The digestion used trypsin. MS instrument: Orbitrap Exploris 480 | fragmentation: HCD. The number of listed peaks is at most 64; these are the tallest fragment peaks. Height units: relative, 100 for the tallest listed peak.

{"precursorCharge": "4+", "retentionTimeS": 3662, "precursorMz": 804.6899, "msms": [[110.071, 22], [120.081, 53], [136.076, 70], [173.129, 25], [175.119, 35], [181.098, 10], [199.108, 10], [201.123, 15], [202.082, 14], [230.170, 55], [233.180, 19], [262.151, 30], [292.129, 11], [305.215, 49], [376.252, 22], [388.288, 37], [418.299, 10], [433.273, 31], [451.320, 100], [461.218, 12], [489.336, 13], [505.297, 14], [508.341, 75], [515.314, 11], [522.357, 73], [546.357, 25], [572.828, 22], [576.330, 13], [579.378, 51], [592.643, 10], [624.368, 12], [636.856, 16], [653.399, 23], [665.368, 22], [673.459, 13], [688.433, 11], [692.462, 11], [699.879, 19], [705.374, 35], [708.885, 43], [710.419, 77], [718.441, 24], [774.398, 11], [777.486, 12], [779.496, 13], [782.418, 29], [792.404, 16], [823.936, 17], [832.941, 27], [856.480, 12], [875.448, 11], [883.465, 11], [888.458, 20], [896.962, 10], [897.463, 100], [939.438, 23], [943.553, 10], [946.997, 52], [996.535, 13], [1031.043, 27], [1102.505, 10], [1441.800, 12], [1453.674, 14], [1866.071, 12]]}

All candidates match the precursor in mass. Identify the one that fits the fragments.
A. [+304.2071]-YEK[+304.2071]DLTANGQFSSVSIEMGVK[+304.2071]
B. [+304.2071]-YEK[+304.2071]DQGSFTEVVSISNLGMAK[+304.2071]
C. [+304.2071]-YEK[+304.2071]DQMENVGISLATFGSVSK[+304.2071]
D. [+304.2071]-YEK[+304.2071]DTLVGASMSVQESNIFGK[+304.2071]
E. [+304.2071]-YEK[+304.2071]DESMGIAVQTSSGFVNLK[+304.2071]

(B)
Ion types: b and y; matched: 3 for A, 14 for B, 5 for C, 4 for D and 4 for E.

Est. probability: 99%
Peak identities: y1 451.320 | b10^2+ 897.463 | y4 710.419 | y2 522.357 | Y immonium 136.076 | F immonium 120.081 | b11^2+ 946.997 | whole tag 305.215 | b7^2+ 708.885 | b8^2+ 782.418 | b9^2+ 832.941 | b13-H2O^2+ 1031.043 | int SI-CO 173.129 | y3 653.399 | b4^2+ 572.828 | b6^2+ 665.368 | b10-H2O^2+ 888.458 | b7-H2O^2+ 699.879 | b9-H2O^2+ 823.936 | b5^2+ 636.856 | int SI 201.123 | int SN 202.082 | b12^2+ 996.535 | b3^2+ 515.314 | int GSF 292.129